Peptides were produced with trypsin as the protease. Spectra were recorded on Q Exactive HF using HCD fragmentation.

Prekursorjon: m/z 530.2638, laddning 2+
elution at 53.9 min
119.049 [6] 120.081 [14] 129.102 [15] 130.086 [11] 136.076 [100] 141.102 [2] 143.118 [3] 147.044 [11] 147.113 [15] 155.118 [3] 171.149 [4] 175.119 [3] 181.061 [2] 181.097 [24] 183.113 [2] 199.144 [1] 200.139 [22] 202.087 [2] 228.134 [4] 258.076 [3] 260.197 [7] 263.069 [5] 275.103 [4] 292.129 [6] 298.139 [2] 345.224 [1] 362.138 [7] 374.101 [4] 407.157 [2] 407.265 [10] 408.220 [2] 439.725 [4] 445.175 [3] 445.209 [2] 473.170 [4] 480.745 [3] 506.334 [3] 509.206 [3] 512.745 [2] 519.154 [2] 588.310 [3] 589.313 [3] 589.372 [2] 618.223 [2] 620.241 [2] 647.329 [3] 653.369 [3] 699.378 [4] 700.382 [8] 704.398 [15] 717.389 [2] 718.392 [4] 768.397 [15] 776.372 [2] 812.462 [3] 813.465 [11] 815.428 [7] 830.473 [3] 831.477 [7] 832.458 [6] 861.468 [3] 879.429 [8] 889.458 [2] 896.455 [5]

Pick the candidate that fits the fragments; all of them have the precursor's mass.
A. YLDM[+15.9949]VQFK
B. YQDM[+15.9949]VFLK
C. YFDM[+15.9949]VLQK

B, peptide YQDM[+15.9949]VFLK.

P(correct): 99%
Labelled peaks: {"imm. Y": 136.076, "y6": 768.397, "y6-CH4SO": 704.398, "y1": 147.113, "y1-H2O": 129.102, "imm. F": 120.081, "y1-NH3": 130.086, "y3": 407.265, "y7-NH3": 879.429, "int DM[+15.9949]V": 362.138, "y2": 260.197, "b2": 292.129, "y7-CH4SO": 832.458, "int DM[+15.9949]": 263.069, "y7": 896.455, "b2-NH3": 275.103, "y7-H2O++": 439.725, "y4": 506.334, "y5": 653.369, "int DM[+15.9949]VF": 509.206, "y5-CH4SO": 589.372, "b3": 407.157}